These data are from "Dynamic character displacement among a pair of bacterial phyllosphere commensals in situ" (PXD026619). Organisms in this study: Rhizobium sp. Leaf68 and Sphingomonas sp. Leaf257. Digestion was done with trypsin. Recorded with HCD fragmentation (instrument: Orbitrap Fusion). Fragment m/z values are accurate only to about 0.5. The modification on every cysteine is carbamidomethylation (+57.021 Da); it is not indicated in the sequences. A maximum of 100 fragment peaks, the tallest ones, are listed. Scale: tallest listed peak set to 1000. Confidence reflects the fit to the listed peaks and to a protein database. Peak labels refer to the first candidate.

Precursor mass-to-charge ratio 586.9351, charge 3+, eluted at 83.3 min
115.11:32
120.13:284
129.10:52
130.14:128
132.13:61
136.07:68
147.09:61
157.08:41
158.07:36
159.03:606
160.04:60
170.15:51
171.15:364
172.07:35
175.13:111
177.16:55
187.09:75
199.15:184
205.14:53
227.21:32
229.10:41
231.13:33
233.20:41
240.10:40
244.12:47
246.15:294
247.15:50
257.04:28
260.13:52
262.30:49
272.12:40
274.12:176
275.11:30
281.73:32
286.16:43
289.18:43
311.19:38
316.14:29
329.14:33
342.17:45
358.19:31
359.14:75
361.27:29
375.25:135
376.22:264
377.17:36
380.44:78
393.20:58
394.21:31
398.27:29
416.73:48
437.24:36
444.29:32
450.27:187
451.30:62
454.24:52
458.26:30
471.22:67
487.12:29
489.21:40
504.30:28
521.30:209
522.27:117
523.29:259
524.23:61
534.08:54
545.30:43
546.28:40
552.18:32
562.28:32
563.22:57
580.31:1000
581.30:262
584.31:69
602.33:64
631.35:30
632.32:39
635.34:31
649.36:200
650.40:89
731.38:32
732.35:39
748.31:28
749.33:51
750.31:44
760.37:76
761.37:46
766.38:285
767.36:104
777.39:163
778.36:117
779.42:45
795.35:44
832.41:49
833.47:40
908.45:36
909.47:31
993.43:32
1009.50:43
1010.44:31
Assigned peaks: 580.31 y_5 | 159.03 W immonium | 171.15 a_2 | 766.38 y_6 | 120.13 F immonium | 376.22 y_3 | 581.30 y_5 isotope | 523.29 y_4 | 199.15 b_2 | 175.13 y_1 | 767.36 y_6 isotope | 136.07 Y immonium | 524.23 y_4 isotope | 454.24 b_4-H2O | 286.16 b_3 | 1009.50 y_8 | 289.18 y_2 | 732.35 b_6-H2O | 377.17 y_3 isotope | 993.43 b_8 | 1010.44 y_8 isotope | 358.19 y_3-H2O | 635.34 b_5
Best match: VVSWYDNEWGFSNR, secure, 99%
Mods: none | Calculated monoisotopic mass: 1757.7798 Da | Mass error: +2.1 ppm | Residues whose order the peaks leave open: W4-Y5, N7-E8